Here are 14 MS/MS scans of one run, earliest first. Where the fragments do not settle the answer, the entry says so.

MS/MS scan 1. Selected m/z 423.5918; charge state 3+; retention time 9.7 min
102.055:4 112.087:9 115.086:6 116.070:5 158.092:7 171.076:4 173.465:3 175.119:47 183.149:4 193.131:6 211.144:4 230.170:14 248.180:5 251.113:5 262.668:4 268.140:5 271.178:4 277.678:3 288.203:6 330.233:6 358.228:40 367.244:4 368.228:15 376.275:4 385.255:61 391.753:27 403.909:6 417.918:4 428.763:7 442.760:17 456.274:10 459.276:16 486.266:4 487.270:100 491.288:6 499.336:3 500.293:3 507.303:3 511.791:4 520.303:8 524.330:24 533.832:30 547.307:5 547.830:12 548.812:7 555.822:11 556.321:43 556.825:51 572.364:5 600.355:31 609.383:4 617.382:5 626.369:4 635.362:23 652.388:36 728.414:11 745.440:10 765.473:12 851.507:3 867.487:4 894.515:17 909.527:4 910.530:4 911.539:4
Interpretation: [+229.1629]-QELQRPLR
P(correct): 0.99
Runners-up: none
Calculated mass: 1267.7564 Da
Marked peaks:
- E immonium, 102.055
- R-NH3 immonium, 112.087
- y1-NH3+, 158.092
- y1+, 175.119
- int(PL-CO), 183.149
- y3++, 193.131
- int(PL), 211.144
- intact tag, 230.170
- y4-NH3++, 262.668
- y2+, 288.203
- a1+, 330.233
- b1+, 358.228
- y3-H2O+, 367.244
- y3-NH3+, 368.228
- y3+, 385.255
- y6++, 391.753
- precursor-NH3+++, 417.918
- b5++, 442.760
- y7++, 456.274
- a2+, 459.276
- b2+, 487.270
- b6++, 491.288
- y4-NH3+, 524.330
- b7++, 547.830
- a3+, 572.364
- b3+, 600.355
- y5-NH3+, 652.388
- b4+, 728.414
- y6-NH3+, 765.473
- b5-NH3+, 867.487
- y7-NH3+, 894.515
- y7+, 911.539

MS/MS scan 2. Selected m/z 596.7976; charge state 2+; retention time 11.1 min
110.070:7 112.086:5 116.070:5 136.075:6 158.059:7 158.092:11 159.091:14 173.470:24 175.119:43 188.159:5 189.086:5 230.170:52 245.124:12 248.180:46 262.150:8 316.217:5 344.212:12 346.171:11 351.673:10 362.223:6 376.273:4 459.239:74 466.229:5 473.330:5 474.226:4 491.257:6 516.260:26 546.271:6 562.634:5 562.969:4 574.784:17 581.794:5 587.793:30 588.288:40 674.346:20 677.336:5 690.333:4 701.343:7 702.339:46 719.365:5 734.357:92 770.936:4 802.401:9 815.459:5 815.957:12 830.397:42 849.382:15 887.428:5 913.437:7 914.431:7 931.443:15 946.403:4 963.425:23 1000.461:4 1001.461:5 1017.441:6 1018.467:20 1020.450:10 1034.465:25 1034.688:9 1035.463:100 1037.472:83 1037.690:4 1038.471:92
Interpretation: [+229.1629]-NDGWQTSR
P(correct): 0.99
Runners-up: none
Calculated mass: 1191.5835 Da
Marked peaks:
- R-NH3 immonium, 112.086
- y1-NH3+, 158.092
- W immonium, 159.091
- y1+, 175.119
- int(TS), 189.086
- intact tag, 230.170
- y2-NH3+, 245.124
- y2+, 262.150
- a1+, 316.217
- b1+, 344.212
- y3-NH3+, 346.171
- b2+, 459.239
- y4-NH3+, 474.226
- y4+, 491.257
- b3+, 516.260
- precursor-H2O++, 587.793
- precursor-NH3++, 588.288
- a4+, 674.346
- y5+, 677.336
- b4+, 702.339
- y6+, 734.357
- a5+, 802.401
- b5+, 830.397
- y7+, 849.382
- b6-H2O+, 913.437
- b6+, 931.443
- b7-H2O+, 1000.461
- b7-H2O+ isotope, 1001.461

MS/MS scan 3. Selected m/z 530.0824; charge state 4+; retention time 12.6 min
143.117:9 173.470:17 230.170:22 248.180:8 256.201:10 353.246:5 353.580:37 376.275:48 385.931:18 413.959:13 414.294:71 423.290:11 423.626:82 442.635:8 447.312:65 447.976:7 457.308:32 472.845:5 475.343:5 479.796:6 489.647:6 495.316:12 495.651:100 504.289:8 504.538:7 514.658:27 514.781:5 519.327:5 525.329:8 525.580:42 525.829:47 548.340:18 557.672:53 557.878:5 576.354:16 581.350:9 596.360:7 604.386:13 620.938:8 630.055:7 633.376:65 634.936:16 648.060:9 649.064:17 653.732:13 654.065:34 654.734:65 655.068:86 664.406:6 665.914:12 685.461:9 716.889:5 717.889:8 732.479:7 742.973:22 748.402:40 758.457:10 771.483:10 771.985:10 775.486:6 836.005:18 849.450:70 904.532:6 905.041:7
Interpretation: [+229.1629]-K[+229.1629]K[+229.1629]NPLTDGEAK[+229.1629]
P(correct): 0.99
Runners-up: none
Calculated mass: 2116.3027 Da
Marked peaks:
- intact tag, 230.170
- b3+++, 353.580
- y1+, 376.275
- b4+++, 385.931
- b5+++, 423.626
- y2+, 447.312
- b6+++, 457.308
- b2++, 472.845
- b7+++, 495.651
- b8+++, 514.658
- precursor-H2O++++, 525.580
- precursor-NH3++++, 525.829
- b9+++, 557.672
- y3+, 576.354
- b10+++, 581.350
- y4+, 633.376
- b5++, 634.936
- b6++, 685.461
- b7++, 742.973
- y5+, 748.402
- b8++, 771.483
- b8++ isotope, 771.985
- b9++, 836.005
- y6+, 849.450

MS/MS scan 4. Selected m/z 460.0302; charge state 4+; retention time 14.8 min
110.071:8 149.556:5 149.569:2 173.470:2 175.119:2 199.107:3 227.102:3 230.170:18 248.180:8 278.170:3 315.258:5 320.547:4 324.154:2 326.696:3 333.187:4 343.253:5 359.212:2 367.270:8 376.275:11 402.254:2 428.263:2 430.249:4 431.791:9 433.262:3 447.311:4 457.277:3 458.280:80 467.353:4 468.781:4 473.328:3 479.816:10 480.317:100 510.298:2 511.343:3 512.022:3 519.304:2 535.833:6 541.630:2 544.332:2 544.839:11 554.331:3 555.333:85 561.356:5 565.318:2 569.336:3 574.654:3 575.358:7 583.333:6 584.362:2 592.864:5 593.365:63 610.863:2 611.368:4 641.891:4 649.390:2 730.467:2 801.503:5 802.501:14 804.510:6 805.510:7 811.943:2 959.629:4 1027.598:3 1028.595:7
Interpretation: [+229.1629]-IDPPPEPEK[+229.1629]K[+229.1629]
P(correct): 0.99
Runners-up: none
Calculated mass: 1836.0965 Da
Marked peaks:
- int(PE-CO), 199.107
- int(PE), 227.102
- intact tag, 230.170
- a1+, 315.258
- y4+++, 320.547
- int(PPE), 324.154
- b1+, 343.253
- y2++, 367.270
- y1+, 376.275
- y7+++, 428.263
- y3++, 431.791
- b2+, 458.280
- y4++, 480.317
- y5-H2O++, 535.833
- y5++, 544.839
- b3+, 555.333
- y6-H2O++, 584.362
- y6++, 593.365
- y7++, 641.891
- y4+, 959.629

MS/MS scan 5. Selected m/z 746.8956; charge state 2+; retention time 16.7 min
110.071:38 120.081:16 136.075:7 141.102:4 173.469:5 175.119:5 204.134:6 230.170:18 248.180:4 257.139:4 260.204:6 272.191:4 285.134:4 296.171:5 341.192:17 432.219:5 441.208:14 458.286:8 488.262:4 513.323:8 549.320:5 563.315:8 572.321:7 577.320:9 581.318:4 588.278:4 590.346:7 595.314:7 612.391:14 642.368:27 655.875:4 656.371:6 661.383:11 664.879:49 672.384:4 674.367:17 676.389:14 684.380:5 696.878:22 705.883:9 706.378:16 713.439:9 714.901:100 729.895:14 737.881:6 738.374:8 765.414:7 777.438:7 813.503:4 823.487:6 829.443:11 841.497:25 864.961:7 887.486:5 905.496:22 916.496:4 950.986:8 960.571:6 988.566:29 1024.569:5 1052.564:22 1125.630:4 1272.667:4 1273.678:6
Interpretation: [+229.1629]-SQITEQLAAM[+15.9949]R
P(correct): 0.60
Runners-up: anything else (prob. 0.40)
Marked peaks:
- y1+, 175.119
- intact tag, 230.170
- y5+, 577.320
- b4-NH3+, 642.368
- precursor-CH4SO++, 714.901
- b6+, 916.496

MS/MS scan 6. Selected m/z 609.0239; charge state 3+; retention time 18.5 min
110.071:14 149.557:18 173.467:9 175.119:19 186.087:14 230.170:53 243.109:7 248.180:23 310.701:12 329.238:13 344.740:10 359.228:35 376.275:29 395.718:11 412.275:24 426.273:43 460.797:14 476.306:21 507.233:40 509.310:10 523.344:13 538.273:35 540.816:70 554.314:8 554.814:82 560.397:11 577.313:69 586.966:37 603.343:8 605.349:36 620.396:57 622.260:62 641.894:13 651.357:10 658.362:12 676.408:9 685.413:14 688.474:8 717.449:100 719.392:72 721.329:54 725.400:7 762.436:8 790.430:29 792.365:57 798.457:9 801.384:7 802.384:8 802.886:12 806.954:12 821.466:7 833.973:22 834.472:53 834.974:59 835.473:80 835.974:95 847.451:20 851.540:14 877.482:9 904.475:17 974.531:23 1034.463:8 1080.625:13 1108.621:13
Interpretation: [+229.1629]-TK[+229.1629]YPC[+57.0215]PPFK[+229.1629]
P(correct): 0.99
Runners-up: none
Calculated mass: 1824.0576 Da
Marked peaks:
- intact tag, 230.170
- y3++, 310.701
- b2++, 344.740
- y4++, 359.228
- y1+, 376.275
- b3++, 426.273
- y2+, 523.344
- b5++, 554.814
- b6++, 603.343
- y3+, 620.396
- b2+, 688.474
- y4+, 717.449
- b8++, 725.400
- b3+, 851.540
- y5+, 877.482
- y6+, 974.531
- a5+, 1080.625
- b5+, 1108.621

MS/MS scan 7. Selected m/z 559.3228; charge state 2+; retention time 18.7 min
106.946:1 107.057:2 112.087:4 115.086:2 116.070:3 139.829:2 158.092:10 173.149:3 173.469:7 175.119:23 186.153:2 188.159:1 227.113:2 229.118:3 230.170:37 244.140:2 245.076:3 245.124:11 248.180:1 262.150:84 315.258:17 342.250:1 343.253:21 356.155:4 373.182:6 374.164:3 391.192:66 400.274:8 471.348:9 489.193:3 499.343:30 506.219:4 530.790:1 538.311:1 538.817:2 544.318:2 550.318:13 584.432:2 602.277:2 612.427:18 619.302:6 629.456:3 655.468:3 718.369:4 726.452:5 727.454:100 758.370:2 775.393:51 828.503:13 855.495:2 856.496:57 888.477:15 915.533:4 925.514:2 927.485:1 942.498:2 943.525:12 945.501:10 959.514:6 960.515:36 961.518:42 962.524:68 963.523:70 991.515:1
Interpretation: [+229.1629]-IGVLDESR
P(correct): 0.99
Runners-up: none
Calculated mass: 1116.6342 Da
Marked peaks:
- R-NH3 immonium, 112.087
- y1-NH3+, 158.092
- y1+, 175.119
- int(LD), 229.118
- intact tag, 230.170
- y2-H2O+, 244.140
- int(DE), 245.076
- y2-NH3+, 245.124
- y2+, 262.150
- a1+, 315.258
- b1+, 343.253
- y3-H2O+, 373.182
- y3-NH3+, 374.164
- y3+, 391.192
- b2+, 400.274
- a3+, 471.348
- y4-NH3+, 489.193
- b3+, 499.343
- y4+, 506.219
- precursor-H2O++, 550.318
- a4+, 584.432
- y5-NH3+, 602.277
- b4+, 612.427
- y5+, 619.302
- y6+, 718.369
- b5+, 727.454
- y7-NH3+, 758.370
- y7+, 775.393
- a6+, 828.503
- b6+, 856.496
- a7+, 915.533
- b7-H2O+, 925.514
- b7+, 943.525

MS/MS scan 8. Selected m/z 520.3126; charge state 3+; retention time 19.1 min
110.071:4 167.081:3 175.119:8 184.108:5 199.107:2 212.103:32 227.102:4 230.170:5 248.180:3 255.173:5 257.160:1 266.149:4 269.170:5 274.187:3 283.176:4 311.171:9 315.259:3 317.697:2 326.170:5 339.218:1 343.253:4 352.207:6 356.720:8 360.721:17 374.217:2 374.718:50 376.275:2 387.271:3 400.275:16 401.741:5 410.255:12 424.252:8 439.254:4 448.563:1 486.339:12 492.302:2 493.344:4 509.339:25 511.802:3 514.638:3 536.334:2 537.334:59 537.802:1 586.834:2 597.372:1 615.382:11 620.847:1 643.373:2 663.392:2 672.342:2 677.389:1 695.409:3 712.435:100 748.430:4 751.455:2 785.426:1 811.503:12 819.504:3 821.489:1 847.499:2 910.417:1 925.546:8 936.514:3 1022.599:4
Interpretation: [+229.1629]-IGHPNVPEVLVR
P(correct): 0.99
Runners-up: none
Calculated mass: 1557.9194 Da
Marked peaks:
- H immonium, 110.071
- y1+, 175.119
- int(PN-CO), 184.108
- int(PE-CO), 199.107
- int(PN), 212.103
- int(PE), 227.102
- intact tag, 230.170
- y2-NH3+, 257.160
- b3++, 269.170
- y2+, 274.187
- int(PNV), 311.171
- a1+, 315.259
- b4++, 317.697
- int(VPE), 326.170
- b1+, 343.253
- y6++, 356.720
- b5++, 374.718
- y3+, 387.271
- b2+, 400.275
- b6++, 424.252
- int(PEVL), 439.254
- y4+, 486.339
- a3+, 509.339
- y9++, 511.802
- precursor-NH3+++, 514.638
- b3+, 537.334
- b9++, 586.834
- y5-H2O+, 597.372
- y5+, 615.382
- b10++, 643.373
- y6-NH3+, 695.409
- y6+, 712.435
- b5+, 748.430
- y7+, 811.503
- a6+, 819.504
- b6+, 847.499
- y8+, 925.546
- y9+, 1022.599

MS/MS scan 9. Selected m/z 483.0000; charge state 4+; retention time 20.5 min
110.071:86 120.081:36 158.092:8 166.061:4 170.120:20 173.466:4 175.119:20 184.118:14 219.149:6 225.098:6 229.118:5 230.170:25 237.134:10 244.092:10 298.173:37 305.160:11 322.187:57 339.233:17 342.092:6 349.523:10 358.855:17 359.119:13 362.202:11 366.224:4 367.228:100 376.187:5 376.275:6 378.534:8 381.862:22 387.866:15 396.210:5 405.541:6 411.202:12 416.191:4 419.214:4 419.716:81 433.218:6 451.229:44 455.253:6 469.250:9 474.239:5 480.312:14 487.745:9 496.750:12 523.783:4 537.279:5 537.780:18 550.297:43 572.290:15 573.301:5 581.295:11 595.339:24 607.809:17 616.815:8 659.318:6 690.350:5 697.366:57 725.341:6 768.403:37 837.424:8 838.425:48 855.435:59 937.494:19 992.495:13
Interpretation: [+229.1629]-HIDQDVHSAFVEFR
P(correct): 0.99
Runners-up: none
Calculated mass: 1927.9743 Da
Marked peaks:
- H immonium, 110.071
- F immonium, 120.081
- y1-NH3+, 158.092
- y1+, 175.119
- b1++, 184.118
- int(HS), 225.098
- int(ID), 229.118
- intact tag, 230.170
- int(VH), 237.134
- int(DQ), 244.092
- b3++, 298.173
- y2-NH3+, 305.160
- y2+, 322.187
- a1+, 339.233
- b7+++, 358.855
- int(DQD), 359.119
- b4++, 362.202
- b1+, 367.228
- int(FVE), 376.187
- b8+++, 387.866
- b5-NH3++, 411.202
- y7-H2O++, 419.214
- b5++, 419.716
- y3-H2O+, 433.218
- y3+, 451.229
- b6++, 469.250
- b2+, 480.312
- y8-H2O++, 487.745
- y8++, 496.750
- y9-H2O++, 537.279
- b7++, 537.780
- y4+, 550.297
- b8-H2O++, 572.290
- b8++, 581.295
- b3+, 595.339
- b9-H2O++, 607.809
- b9++, 616.815
- y11-NH3++, 659.318
- b10++, 690.350
- y5+, 697.366
- y12++, 725.341
- y6+, 768.403
- y7-H2O+, 837.424
- b5+, 838.425
- y7+, 855.435
- b6+, 937.494
- y8+, 992.495

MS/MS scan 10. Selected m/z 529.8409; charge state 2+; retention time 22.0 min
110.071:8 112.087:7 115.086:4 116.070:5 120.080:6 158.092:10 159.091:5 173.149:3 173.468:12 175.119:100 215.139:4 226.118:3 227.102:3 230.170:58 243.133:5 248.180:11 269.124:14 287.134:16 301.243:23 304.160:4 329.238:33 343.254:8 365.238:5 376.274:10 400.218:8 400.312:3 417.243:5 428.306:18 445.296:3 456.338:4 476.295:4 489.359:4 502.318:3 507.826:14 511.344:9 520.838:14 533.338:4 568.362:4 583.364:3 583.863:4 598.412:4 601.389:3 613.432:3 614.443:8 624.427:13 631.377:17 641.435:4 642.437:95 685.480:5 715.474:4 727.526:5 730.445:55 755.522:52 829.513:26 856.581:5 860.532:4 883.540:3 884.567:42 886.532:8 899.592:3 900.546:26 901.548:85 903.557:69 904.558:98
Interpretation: [+229.1629]-VVTLIER
P(correct): 0.95
Runners-up: none
Calculated mass: 1057.6698 Da
Marked peaks:
- R-NH3 immonium, 112.087
- y1-NH3+, 158.092
- y1+, 175.119
- int(TL), 215.139
- intact tag, 230.170
- int(IE), 243.133
- y2-NH3+, 287.134
- a1+, 301.243
- y2+, 304.160
- b1+, 329.238
- y3-NH3+, 400.218
- a2+, 400.312
- y3+, 417.243
- b2+, 428.306
- b3-H2O+, 511.344
- precursor-H2O++, 520.838
- a4+, 614.443
- b4-H2O+, 624.427
- y5+, 631.377
- b4+, 642.437
- a5+, 727.526
- y6+, 730.445
- b5+, 755.522
- b6+, 884.567

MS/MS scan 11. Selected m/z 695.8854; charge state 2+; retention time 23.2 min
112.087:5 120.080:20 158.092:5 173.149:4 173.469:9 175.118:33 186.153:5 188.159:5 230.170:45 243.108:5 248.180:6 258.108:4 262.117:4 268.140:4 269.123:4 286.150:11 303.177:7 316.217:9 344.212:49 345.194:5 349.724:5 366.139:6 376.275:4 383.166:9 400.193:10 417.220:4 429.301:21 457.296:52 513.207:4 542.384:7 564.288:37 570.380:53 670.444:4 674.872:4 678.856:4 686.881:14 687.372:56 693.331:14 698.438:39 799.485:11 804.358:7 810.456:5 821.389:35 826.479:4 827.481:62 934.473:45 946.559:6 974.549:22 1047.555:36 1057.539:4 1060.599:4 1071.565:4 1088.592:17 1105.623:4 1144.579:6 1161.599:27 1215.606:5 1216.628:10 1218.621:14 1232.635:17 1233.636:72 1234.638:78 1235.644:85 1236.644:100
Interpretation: [+229.1629]-NLIQEFNQR
P(correct): 0.99
Runners-up: none
Calculated mass: 1389.7568 Da
Marked peaks:
- R-NH3 immonium, 112.087
- F immonium, 120.080
- y1-NH3+, 158.092
- y1+, 175.118
- intact tag, 230.170
- int(NQ), 243.108
- int(QE), 258.108
- int(FN), 262.117
- y2-NH3+, 286.150
- y2+, 303.177
- a1+, 316.217
- b1+, 344.212
- y3-NH3+, 400.193
- y3+, 417.220
- a2+, 429.301
- b2+, 457.296
- a3+, 542.384
- y4+, 564.288
- b3+, 570.380
- a4+, 670.444
- precursor-H2O++, 686.881
- precursor-NH3++, 687.372
- y5+, 693.331
- b4+, 698.438
- a5+, 799.485
- y6-NH3+, 804.358
- b5-NH3+, 810.456
- y6+, 821.389
- b5+, 827.481
- y7+, 934.473
- a6+, 946.559
- b6+, 974.549
- y8+, 1047.555
- a7+, 1060.599
- b7-NH3+, 1071.565
- b7+, 1088.592

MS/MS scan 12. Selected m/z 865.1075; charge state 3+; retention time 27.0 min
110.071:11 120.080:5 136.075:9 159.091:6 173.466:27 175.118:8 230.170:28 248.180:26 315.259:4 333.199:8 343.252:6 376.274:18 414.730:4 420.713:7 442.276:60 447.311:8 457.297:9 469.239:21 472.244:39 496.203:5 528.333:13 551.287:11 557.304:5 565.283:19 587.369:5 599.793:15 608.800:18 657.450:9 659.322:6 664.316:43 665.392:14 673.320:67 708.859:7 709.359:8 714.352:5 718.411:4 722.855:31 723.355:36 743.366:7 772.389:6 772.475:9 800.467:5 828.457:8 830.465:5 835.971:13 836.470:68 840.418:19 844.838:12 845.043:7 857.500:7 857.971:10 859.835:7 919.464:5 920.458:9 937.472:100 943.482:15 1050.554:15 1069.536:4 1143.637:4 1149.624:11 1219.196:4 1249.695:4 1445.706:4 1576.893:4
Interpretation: [+229.1629]-NIAHYDWSEVVIPPGEDPVAR
P(correct): 0.98
Runners-up: none
Calculated mass: 2592.3175 Da
Marked peaks:
- H immonium, 110.071
- Y immonium, 136.075
- W immonium, 159.091
- y1+, 175.118
- intact tag, 230.170
- b4++, 333.199
- b5++, 414.730
- y8++, 420.713
- y4+, 442.276
- b2+, 457.297
- y9++, 469.239
- b6++, 472.244
- int(PPGED), 496.203
- b3+, 528.333
- y5+, 557.304
- b7++, 565.283
- b8-H2O++, 599.793
- b8++, 608.800
- b9-H2O++, 664.316
- b4+, 665.392
- b9++, 673.320
- b10++, 722.855
- b10++ isotope, 723.355
- y7+, 743.366
- b11++, 772.389
- b5+, 828.457
- y8+, 840.418
- y9-H2O+, 919.464
- y9+, 937.472
- b6+, 943.482
- y10+, 1050.554
- y11+, 1149.624

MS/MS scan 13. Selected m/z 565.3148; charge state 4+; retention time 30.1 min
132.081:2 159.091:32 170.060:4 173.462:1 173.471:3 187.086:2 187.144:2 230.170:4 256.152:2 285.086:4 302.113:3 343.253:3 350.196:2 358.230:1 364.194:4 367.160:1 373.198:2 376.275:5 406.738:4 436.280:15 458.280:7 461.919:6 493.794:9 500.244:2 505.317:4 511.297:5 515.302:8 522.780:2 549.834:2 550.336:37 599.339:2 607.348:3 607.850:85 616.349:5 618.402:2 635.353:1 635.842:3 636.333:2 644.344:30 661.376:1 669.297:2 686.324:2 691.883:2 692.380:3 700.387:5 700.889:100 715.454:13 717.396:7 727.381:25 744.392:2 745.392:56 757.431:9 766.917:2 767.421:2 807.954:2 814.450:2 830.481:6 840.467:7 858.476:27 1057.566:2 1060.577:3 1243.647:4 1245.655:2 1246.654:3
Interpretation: [+229.1629]-IDGETLWDLDRPLEK[+229.1629]
P(correct): 0.99
Runners-up: none
Calculated mass: 2257.2360 Da
Marked peaks:
- W immonium, 159.091
- intact tag, 230.170
- int(WD), 302.113
- b1+, 343.253
- y4++, 358.230
- y1+, 376.275
- y5++, 436.280
- b2+, 458.280
- y6++, 493.794
- int(DLDR), 500.244
- y2+, 505.317
- b3+, 515.302
- y7++, 550.336
- y8-NH3++, 599.339
- y8++, 607.850
- a4+, 616.349
- y3+, 618.402
- b4+, 644.344
- y9-H2O++, 691.883
- y9-NH3++, 692.380
- y9++, 700.889
- y4+, 715.454
- a5+, 717.396
- b5-H2O+, 727.381
- b5+, 745.392
- y10++, 757.431
- y11++, 807.954
- a6+, 830.481
- b6-H2O+, 840.467
- b6+, 858.476

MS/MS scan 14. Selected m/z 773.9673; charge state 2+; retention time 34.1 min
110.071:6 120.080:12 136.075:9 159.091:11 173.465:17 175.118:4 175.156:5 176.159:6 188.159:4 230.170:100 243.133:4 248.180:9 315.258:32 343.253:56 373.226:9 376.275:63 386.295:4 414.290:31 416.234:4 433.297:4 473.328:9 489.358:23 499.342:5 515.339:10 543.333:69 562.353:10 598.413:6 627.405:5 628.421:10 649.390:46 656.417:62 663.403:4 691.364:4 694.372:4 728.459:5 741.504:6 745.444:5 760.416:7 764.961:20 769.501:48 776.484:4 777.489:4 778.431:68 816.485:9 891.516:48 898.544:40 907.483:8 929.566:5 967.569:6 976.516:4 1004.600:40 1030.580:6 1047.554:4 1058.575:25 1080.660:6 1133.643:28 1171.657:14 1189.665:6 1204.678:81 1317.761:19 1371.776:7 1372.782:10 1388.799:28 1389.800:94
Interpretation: [+229.1629]-IAELIEC[+57.0215]LK[+229.1629]
P(correct): 0.99
Runners-up: none
Calculated mass: 1545.9206 Da
Marked peaks:
- intact tag, 230.170
- int(EL), 243.133
- a1+, 315.258
- b1+, 343.253
- y1+, 376.275
- a2+, 386.295
- b2+, 414.290
- y2+, 489.358
- a3+, 515.339
- b3+, 543.333
- a4+, 628.421
- y3+, 649.390
- b4+, 656.417
- a5+, 741.504
- y4-H2O+, 760.416
- precursor-H2O++, 764.961
- b5+, 769.501
- y4+, 778.431
- y5+, 891.516
- b6+, 898.544
- y6+, 1004.600
- a7+, 1030.580
- b7+, 1058.575
- y7+, 1133.643
- b8+, 1171.657
- y8+, 1204.678
Likely interfering peptide: [+229.1629]-VLGVM[+15.9949]ALLDEEETDWK[+229.1629] (3+), giving b3+ 499.342, y2+ 562.353, b4+ 598.413, b5+ 745.444, b6+ 816.485, b7+ 929.566

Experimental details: Organism: Thermochaetoides thermophila. The study asks how the thermophilic fungus Chaetomium thermophilum adapts to high temperature. Mycelia grown for 3 days at the minimum, optimum and maximum growth temperatures (30, 50 and 55 °C) were compared by TMT-labelled quantitative proteomics and HILIC-enriched N-glycoproteomics. The sample: strain: CGMCC 3.17990; material: mycelium; medium: CCM medium; time: 3 days growth; temperature: 30, 50 and 55 °C mixed in one TMT set; fraction: 13. The peptides come from proteins digested with trypsin. The measurements used Q Exactive Plus as the mass spectrometer and HCD for fragmentation.